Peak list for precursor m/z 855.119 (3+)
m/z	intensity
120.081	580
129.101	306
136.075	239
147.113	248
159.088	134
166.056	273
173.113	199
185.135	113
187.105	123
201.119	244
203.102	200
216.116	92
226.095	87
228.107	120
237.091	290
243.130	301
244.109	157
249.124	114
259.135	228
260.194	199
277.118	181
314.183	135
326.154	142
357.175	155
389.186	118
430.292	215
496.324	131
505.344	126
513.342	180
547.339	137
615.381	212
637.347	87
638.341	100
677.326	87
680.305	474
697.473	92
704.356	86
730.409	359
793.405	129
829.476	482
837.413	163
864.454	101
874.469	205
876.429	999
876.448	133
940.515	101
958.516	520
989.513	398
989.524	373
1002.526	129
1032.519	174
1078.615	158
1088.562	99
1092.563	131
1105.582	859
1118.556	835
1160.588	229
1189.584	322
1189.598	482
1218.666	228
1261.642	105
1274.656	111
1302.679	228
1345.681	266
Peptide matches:
* GVPPMPAGEPVLEAIFEVDANGILK | 0.90
Modifications: none
Elemental formula: C117H187N27O35S
Share of listed intensity explained: 32%
Observed mass: 2562.335 Da
Marked peaks:
120.081  imm F
129.101  a2
147.113  y1
260.194  y2
326.154  internal PPM
615.381  y6
730.409  y7
829.476  y8
940.515  y9-H2O
958.516  y9
1032.519  b11
1088.562  y10-NH3
1105.582  y10
1218.666  y11
1274.656  b13
1345.681  b14

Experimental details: Digestion was done with trypsin.